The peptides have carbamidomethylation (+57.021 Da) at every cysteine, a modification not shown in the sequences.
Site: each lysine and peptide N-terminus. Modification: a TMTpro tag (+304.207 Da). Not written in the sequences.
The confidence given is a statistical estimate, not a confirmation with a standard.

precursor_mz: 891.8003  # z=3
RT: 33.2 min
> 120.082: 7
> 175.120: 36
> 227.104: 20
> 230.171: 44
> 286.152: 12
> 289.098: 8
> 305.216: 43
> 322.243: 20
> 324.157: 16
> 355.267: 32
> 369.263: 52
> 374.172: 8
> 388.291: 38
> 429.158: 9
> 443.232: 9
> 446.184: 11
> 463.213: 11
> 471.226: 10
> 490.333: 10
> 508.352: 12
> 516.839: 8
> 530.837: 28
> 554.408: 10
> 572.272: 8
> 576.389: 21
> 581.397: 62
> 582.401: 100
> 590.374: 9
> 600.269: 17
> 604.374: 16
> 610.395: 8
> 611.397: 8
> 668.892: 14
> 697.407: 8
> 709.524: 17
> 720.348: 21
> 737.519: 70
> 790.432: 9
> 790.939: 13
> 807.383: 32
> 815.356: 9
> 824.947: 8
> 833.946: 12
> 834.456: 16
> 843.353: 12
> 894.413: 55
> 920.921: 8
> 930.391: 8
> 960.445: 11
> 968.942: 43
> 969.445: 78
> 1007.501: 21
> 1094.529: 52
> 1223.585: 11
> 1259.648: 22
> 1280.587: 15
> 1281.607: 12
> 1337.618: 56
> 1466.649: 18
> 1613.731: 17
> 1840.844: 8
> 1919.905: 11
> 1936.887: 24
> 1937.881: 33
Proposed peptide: KPPEFEGGESLSSGSLCQR (prob. 99%)
Modified residues: only the fixed ones; Elemental formula: C102[13C]14H187N27[15N]4O38S; Calculated monoisotopic mass: 2672.3725 Da; Share of listed intensity explained: 64%; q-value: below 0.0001; Organism: Mus musculus; Precursor neutral mass: 2672.379 Da
Explained peaks: 175.120 (y1); 463.213 (y3); 720.348 (y6); 807.383 (y7); 894.413 (y8); 1007.501 (y9); 1094.529 (y10); 1223.585 (y11); 1280.587 (y12); 1337.618 (y13); 1466.649 (y14); 1613.731 (y15); 1936.887 (y18); 968.942 (y18^2); 737.519 (b1); 369.263 (b1^2); 530.837 (b4^2); 604.374 (b5^2); 668.892 (b6^2); 697.407 (b7^2); 790.432 (b9^2); 833.946 (b10^2); 286.152 (y2-NH3); 446.184 (y3-NH3); 824.947 (b10-H2O^2); 709.524 (a1); 227.104 (PE internal); 289.098 (CQ internal); 324.157 (PPE internal); 374.172 (PEF internal); 471.226 (PPEF internal); 600.269 (PPEFE internal); 120.082 (imm F); 305.216 (intact tag); 790.939 (b9^2 13C); 969.445 (y18^2 13C); 1937.881 (y18 13C)

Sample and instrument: Sample origin: Mus musculus. Proteolytic enzyme: trypsin. These spectra were measured on Orbitrap Fusion Lumos.